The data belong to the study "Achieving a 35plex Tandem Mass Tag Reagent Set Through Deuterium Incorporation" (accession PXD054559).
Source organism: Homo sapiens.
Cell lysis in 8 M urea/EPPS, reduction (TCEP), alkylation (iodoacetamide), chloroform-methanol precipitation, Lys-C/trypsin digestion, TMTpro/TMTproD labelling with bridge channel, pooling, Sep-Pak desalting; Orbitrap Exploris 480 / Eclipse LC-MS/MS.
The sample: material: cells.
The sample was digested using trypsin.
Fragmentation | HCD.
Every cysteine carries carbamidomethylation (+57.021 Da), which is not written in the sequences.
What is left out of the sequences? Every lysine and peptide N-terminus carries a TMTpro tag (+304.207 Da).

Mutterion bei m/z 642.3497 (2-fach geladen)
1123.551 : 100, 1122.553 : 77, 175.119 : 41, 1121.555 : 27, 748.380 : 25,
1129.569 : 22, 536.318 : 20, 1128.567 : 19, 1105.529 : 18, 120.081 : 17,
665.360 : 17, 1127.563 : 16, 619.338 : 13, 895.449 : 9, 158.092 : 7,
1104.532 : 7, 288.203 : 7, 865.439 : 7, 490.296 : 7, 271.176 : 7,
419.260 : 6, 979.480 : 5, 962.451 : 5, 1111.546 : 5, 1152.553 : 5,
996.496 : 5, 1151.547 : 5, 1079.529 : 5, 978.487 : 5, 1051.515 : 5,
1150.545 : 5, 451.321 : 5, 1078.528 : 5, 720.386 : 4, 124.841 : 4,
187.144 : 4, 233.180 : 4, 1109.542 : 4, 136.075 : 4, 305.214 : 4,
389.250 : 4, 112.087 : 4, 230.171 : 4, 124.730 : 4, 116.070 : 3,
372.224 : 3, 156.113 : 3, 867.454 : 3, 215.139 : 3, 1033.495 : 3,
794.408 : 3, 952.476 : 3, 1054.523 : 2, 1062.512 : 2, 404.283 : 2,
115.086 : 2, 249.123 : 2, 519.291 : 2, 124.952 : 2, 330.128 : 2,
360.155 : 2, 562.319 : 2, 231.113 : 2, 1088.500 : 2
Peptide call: NAEEFTLR (confidence 99%)
Mods: only the fixed ones
Molecular formula: C50[13C]7H91N13[15N]2O18
Calculated mass: 1282.6842 Da
Precursor error: +0.5 ppm
Explained intensity: 36%
Cleavages seen: 7 of 7
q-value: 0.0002
From protein: Ubiquitin/ISG15-conjugating enzyme E2 L6 (UBE2L6, O14933)
Protein positions: 139-146
Fragment annotation: {"175.119": "y1", "748.380": "b4", "536.318": "y4", "120.081": "F immonium", "665.360": "y5", "619.338": "b3", "895.449": "b5", "158.092": "y1-NH3", "288.203": "y2", "865.439": "y7", "490.296": "b2", "271.176": "y2-NH3", "419.260": "b1", "979.480": "b6-NH3", "996.496": "b6", "978.487": "b6-H2O", "720.386": "a4", "305.214": "whole tag", "389.250": "y3", "112.087": "R-NH3 immonium", "372.224": "y3-NH3", "867.454": "a5", "794.408": "y6", "519.291": "y4-NH3", "330.128": "int. AEE"}